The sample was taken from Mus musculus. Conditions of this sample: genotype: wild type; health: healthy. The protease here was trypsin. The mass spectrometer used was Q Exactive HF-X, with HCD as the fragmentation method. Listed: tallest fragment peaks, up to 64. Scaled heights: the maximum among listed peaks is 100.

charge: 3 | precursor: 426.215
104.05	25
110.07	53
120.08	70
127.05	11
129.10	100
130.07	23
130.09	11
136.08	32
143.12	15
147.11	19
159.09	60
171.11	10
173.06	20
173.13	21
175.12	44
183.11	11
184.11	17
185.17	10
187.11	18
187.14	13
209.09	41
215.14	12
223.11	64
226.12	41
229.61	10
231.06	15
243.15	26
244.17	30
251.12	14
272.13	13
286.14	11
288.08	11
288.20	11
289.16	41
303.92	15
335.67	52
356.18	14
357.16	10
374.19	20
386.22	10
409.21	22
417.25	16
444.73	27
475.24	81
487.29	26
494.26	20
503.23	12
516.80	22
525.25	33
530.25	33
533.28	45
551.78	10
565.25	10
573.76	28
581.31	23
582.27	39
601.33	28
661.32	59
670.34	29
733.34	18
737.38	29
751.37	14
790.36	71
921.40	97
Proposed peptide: INKMEWWNR
Confidence: confident, 99%
Competing matches: none in contention
PTMs: none; Molecular formula: C58H85N17O14S; Calculated monoisotopic mass: 1275.6183 Da; Share of listed intensity explained: 34%; Bond coverage: 8 of 8; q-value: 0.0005; Protein: Nuclear migration protein nudC (Nudc, O35685); Residues: 249-257; Species: Mus musculus; Order taken from the database: none
Identified fragments:
| m/z | ion |
|---|---|
| 104.05 | immonium M |
| 159.09 | immonium W |
| 175.12 | y1+ |
| 229.61 | y3-NH3++ |
| 272.13 | y2-NH3+ |
| 289.16 | y2+ |
| 374.19 | int NKM |
| 475.24 | y3+ |
| 503.23 | int NKME |
| 525.25 | y7++ |
| 573.76 | y8-NH3++ |
| 582.27 | y8++ |
| 661.32 | y4+ |
| 790.36 | y5+ |
| 921.40 | y6+ |